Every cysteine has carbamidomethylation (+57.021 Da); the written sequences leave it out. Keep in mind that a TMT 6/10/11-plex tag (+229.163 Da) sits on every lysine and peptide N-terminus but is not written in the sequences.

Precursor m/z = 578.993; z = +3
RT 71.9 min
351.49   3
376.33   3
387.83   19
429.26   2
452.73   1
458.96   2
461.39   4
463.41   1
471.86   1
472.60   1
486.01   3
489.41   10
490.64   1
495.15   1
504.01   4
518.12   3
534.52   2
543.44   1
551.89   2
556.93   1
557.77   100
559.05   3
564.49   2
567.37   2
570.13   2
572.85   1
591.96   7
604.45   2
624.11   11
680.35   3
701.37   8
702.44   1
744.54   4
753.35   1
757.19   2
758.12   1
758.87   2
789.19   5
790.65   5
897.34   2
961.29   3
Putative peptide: CRLDM(ox)IPDLK
Estimated probability: 99%
PTMs: oxidation on M5
Chemical formula: C69[13C]8H133N17[15N]2O21S2
Calculated mass: 1733.9574 Da
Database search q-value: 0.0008
From protein: Myoferlin (MYOF, Q9NZM1)
Position in protein: 1919-1928
Protein's organism: Homo sapiens
Measured neutral mass: 1733.957 Da
Stretches of unproven order: C1-D4, P7-D8
Identified fragments: {"y1": 376.33, "y2": 489.41, "y4": 701.37, "b4^2": 387.83, "b5^2": 461.39, "b8^2": 624.11, "b9^2": 680.35, "b7-H2O^2 or b7-NH3^2": 557.77, "y4 M+1": 702.44}

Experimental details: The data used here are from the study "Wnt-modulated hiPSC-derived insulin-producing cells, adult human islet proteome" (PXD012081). Organism of origin: Homo sapiens. Experimental condition: run type: fraction series; material: hiPSC-derived pancreatic endocrine cells and adult pancreatic islets (mixed in TMT pool); extract: basic pH reversed-phase peptide fraction. The peptides come from proteins digested with trypsin. Instrument and fragmentation method: Orbitrap Fusion, CID. The fragment scans are low resolution (about ±0.5 m/z).